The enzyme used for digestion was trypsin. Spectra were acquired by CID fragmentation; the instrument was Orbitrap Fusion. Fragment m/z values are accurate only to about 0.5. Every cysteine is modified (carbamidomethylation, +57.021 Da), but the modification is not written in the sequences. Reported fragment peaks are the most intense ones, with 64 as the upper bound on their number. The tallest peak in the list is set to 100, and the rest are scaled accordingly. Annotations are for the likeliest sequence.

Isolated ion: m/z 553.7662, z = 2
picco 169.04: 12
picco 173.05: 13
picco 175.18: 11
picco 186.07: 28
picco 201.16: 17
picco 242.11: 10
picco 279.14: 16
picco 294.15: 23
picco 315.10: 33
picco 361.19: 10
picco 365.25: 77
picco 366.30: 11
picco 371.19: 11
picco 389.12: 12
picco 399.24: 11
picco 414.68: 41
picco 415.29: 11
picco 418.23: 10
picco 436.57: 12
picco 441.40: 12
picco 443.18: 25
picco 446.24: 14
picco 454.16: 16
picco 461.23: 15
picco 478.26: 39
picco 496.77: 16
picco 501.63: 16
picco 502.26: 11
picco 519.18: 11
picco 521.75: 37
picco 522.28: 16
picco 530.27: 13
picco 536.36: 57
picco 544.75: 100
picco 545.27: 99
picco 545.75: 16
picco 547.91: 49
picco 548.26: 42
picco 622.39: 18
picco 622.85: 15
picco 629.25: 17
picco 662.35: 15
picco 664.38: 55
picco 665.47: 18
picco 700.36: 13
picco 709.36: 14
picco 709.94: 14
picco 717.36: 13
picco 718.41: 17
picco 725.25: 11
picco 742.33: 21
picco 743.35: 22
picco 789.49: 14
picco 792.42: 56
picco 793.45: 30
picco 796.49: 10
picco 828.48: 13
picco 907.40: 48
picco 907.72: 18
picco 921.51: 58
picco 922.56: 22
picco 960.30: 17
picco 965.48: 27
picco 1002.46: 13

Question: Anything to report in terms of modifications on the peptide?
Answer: Yes, the peptide is modified: oxidation on M8.

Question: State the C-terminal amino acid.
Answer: K (lysine).

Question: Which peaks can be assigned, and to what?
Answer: 294.15 [y2+]; 365.25 [y3+]; 478.26 [y4+]; 664.38 [y5+]; 792.42 [y6+]; 921.51 [y7+]; 496.77 [y8++]; 186.07 [b2+]; 315.10 [b3+]; 443.18 [b4+]; 629.25 [b5+]; 742.33 [b6+]; 169.04 [b2-NH3+]; 461.23 [y4-NH3+ or y7++]; 544.75 [precursor-H2O++]; 366.30 [y3+ 13C]; 665.47 [y5+ 13C]; 793.45 [y6+ 13C]; 922.56 [y7+ 13C]

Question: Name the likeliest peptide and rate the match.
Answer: NAEQWLAM[Oxidation]K, 0.99